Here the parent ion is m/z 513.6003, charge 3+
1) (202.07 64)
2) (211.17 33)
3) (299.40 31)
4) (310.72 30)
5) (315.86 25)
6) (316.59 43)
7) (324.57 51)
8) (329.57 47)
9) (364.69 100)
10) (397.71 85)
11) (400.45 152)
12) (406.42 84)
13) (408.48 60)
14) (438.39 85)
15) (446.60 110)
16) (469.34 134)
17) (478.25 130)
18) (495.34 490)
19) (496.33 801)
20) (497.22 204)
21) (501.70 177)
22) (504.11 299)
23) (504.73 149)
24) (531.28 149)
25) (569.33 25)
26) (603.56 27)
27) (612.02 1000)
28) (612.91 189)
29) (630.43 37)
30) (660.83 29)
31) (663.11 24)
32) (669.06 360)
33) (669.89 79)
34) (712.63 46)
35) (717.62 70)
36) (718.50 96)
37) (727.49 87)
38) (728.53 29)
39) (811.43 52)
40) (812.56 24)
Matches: {"NSNPNRQPVELNR as its M+1 isotope": 0.99}
PTMs: none
Chemical formula: C62H104N24O22
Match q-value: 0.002
Source protein: Photosystem II reaction center protein L (psbL, Q55354)
Protein's organism: Synechocystis sp.
Annotation:
y4	531.28
y5	630.43
y6	727.49
y6(2+)	364.69
y10(2+)	612.02
y11(2+)	669.06
y12(2+)	712.63
b2	202.07
b7	811.43
b7(2+)	406.42
b9(2+)	504.11
b9-H2O(2+)	495.34
y6 M+1	728.53
b7 M+1	812.56

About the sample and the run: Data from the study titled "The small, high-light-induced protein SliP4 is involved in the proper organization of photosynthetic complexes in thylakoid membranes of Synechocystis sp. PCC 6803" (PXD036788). The sample is from Synechocystis sp. PCC 6803. Proteolytic enzyme: trypsin. The spectra were recorded on LTQ Orbitrap Velos. Fragment tolerance: 0.5 m/z.